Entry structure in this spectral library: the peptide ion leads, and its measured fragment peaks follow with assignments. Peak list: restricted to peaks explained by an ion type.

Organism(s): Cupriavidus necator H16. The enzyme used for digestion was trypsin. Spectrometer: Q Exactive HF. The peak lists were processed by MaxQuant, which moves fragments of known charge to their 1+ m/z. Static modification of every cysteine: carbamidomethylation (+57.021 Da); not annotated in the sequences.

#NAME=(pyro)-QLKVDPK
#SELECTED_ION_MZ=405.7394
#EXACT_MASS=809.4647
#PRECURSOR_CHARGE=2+
m/z	abundance	ion
101.108	6	imm(K)
129.102	100	y1-H2O
130.086	13	y1-NH3
147.113	41	y1
197.129	3	a2
225.122	1	b2
226.155	17	y2-H2O
227.139	3	y2-NH3
244.166	85	y2
343.198	5	internal KVD
353.218	3	b3
424.291	4	a4
434.277	15	b4-H2O
452.286	11	b4
539.317	1	a5
567.314	34	b5
END
Conf.: high

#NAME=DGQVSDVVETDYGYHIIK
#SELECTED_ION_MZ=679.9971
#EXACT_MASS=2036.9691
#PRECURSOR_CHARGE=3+
m/z	abundance	ion
101.072	100	imm(Q)
102.055	12	imm(E)
110.072	23	imm(H)
129.102	22	y1-H2O
130.087	18	y1-NH3
136.076	37	imm(Y)
145.061	42	a2
147.113	39	y1
155.045	9	b2-H2O
173.056	69	b2
260.197	12	y2
273.119	5	a3
283.104	32	b3-H2O
284.124	11	internal VSD-H2O
301.114	70	b3
302.136	86	internal VSD
314.171	5	internal DVV
358.151	8	internal GYH
373.277	8	y3
400.183	8	b4
401.204	20	internal VSDV
471.236	6	internal GYHI
510.340	12	y4
673.411	4	y5
730.422	17	y6
893.480	18	y7
1008.513	15	y8
1109.566	18	y9
1220.582	7	y10-H2O
1238.610	35	y10
1337.664	23	y11
END
Conf.: high

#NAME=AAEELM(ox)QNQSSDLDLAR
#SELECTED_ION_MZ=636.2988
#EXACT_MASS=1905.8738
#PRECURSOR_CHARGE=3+
m/z	abundance	ion
101.072	38	imm(Q)
102.055	40	imm(E)
115.087	100	a2
143.082	90	b2
175.119	50	y1
201.087	37	internal AE
359.239	41	y3
474.268	29	y4
587.356	33	y5
702.383	25	y6
789.405	37	y7
876.440	29	y8
END
Conf.: high